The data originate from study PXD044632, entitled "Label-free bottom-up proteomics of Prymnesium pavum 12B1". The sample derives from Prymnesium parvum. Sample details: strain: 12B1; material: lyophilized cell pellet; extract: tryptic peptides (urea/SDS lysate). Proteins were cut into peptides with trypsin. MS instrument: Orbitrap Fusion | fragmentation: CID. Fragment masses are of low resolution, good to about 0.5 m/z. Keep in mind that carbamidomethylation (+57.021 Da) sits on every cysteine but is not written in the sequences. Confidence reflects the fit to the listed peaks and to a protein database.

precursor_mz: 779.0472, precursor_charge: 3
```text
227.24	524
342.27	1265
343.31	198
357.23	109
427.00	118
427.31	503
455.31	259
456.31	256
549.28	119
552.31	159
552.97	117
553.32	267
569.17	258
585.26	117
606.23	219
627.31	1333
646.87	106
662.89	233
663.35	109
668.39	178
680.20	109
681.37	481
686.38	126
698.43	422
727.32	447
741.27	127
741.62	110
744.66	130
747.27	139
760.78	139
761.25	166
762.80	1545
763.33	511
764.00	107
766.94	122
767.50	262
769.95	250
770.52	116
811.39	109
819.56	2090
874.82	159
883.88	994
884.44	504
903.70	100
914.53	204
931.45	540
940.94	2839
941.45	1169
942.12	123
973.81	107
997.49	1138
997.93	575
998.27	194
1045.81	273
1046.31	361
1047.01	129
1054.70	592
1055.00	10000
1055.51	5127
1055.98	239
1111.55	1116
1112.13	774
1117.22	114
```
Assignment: ILDINEIAELNADDKDTYNR, 0.99
Modifications: none
Molecular formula: C99H159N27O38
Share of listed intensity explained: 59%
Bonds covered: 11 of 19
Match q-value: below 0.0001
Protein: Uncharacterized protein (AB1Y20_009951, A0AB34K5Z0)
Protein's organism: Prymnesium parvum
Neutral mass: 2334.120 Da
Order taken from the database: N11-D16, T17-R20
Interpreted peaks: 553.32 [y4+], 606.23 [y10++], 662.89 [y11++], 727.32 [y12++], 762.80 [y13++], 819.56 [y14++], 883.88 [y15++], 940.94 [y16++], 997.49 [y17++], 1055.00 [y18++], 1111.55 [y19++], 227.24 [b2+], 342.27 [b3+], 455.31 [b4+], 698.43 [b6+], 681.37 [b6-NH3+], 427.31 [a4+]